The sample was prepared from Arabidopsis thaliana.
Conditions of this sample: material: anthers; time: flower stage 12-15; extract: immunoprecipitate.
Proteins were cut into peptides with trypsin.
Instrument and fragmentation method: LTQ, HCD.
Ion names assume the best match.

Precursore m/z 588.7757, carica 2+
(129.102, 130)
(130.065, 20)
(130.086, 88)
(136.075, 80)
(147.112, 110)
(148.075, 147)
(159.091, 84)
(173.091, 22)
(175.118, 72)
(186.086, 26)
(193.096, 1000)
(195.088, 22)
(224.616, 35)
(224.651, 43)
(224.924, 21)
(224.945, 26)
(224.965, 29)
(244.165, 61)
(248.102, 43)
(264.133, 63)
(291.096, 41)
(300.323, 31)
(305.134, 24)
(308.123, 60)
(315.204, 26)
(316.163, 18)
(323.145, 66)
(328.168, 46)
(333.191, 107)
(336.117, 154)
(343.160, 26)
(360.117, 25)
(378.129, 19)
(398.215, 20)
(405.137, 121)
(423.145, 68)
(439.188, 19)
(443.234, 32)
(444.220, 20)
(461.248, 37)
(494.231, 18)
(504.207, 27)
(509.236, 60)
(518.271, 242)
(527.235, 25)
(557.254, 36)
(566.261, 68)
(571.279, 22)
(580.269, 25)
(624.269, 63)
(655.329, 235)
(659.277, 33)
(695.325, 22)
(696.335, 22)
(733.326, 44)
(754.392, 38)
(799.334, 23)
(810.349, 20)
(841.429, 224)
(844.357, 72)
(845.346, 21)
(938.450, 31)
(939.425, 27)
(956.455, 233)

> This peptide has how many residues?
9 residues.

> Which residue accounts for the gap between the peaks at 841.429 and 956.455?
That is a gap of 115.026, so it matches aspartate (D) (residue mass 115.027).

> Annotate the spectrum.
y1 +K at 147.112, y2 +W at 333.191, y3 +Q at 461.248, y4 +G at 518.271, y5 +H at 655.329, y5^2 at 328.168, y6 +V at 754.392, y7 +S at 841.429, y8 +D at 956.455, b2 +[+57.0215]-YD at 336.117, b3 +S at 423.145, b5 +VH at 659.277, b7 +GQ at 844.357, y1-H2O at 129.102, y1-NH3 at 130.086, y2-NH3 at 316.163, y3-NH3 at 444.220, y8-H2O at 938.450, y8-NH3 at 939.425, b3-H2O at 405.137, b4-H2O at 504.207, a1 at 193.096, a2 at 308.123, int(GQ) at 186.086, int(HG) at 195.088, int(HGQ) at 323.145, imm(Y) at 136.075, imm(W) at 159.091

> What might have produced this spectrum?
[+57.0215]-YDSVHGQWK
Conf.: 85%
Other contenders: anything else, probability 15%

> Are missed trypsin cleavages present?
It has none.